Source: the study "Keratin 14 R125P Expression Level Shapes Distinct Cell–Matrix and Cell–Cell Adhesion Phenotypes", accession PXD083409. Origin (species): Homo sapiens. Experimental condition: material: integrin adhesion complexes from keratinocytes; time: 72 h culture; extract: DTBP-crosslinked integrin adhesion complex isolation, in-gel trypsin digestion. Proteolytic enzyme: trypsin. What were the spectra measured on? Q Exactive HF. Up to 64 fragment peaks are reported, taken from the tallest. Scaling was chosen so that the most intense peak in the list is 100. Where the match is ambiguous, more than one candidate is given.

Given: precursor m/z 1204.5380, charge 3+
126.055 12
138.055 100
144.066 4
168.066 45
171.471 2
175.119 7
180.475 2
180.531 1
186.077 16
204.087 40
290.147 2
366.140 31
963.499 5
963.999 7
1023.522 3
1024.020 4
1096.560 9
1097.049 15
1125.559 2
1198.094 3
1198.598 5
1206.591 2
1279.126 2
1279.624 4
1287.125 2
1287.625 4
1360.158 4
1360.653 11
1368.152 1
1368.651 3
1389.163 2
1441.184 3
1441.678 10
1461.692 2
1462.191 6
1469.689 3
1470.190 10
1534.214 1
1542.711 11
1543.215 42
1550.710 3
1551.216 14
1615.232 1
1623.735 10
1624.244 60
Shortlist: no confident match